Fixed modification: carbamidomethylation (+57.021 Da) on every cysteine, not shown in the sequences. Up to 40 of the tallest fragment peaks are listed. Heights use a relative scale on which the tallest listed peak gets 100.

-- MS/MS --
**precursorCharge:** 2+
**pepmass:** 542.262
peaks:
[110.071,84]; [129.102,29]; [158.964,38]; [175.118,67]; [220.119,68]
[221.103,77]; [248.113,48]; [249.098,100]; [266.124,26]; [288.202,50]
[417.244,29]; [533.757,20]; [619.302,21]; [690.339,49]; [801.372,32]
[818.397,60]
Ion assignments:
ion	m/z
y1 +R	175.118
y2 +I	288.202
y3 +E	417.244
y5 +SD	619.302
y6 +A	690.339
y7 +Q	818.397
b2 +QH	266.124
y7-NH3	801.372
b2-H2O	248.113
b2-NH3	249.098
immonium H	110.071
Potential peptides:
- QHQASDEIR (confidence 99%)
Chemical formula: C43H70N16O17; Theoretical neutral mass: 1082.5105 Da; Explained intensity: 71%; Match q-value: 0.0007; Residues whose order the peaks leave open: Q1-H2, S5-D6

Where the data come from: Organism: Rattus norvegicus. The study defines the protein composition of scent marks deposited by female rats and compares it with voided urine and clitoral gland extracts to identify the tissue origin of scent proteins. Samples come from Brown Norway and Wistar Han laboratory females and from wild-caught females, and were analysed by label-free quantitative proteomics. Sample conditions: method: nanoLC-MS/MS, data-dependent acquisition, label-free. The peptides come from proteins digested with trypsin.